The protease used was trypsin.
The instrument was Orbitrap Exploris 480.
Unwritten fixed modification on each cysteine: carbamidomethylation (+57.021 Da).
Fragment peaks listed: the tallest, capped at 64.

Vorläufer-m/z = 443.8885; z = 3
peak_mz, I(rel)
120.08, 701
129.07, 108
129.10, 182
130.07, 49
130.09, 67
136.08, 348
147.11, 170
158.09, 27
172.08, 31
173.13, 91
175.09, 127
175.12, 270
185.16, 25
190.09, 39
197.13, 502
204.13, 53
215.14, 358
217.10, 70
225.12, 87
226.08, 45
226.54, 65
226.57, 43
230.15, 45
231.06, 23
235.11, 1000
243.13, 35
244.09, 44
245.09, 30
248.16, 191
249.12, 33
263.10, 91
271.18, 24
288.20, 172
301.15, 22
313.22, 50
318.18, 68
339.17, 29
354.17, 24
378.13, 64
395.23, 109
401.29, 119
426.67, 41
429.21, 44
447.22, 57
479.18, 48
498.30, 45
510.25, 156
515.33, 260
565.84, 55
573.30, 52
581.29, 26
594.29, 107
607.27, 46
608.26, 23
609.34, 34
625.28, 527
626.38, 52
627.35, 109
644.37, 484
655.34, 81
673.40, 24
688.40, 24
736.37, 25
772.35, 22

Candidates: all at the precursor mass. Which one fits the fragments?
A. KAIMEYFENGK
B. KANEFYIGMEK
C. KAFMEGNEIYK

Pick A, KAIMEYFENGK. The matched b and y ions number 8 for A, 1 for B and 1 for C.

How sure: 0.99
Peaks accounted for:
- immonium F, 120.08
- immonium Y, 136.08
- y1-H2O, 129.10
- y1, 147.11
- y5, 594.29
- y3, 318.18
- y1-NH3, 130.09
- y4, 447.22
- y2, 204.13
- b5, 573.30
- b3, 313.22
- y4-H2O, 429.21
- b6, 736.37
- y3-NH3, 301.15
Looks chimeric with: DFDDFTK, 2+, precursor 444.19. Ions: y2 248.16, b2 263.10, b3 378.13, y3 395.23, y4 510.25, y5 625.28, y6 772.35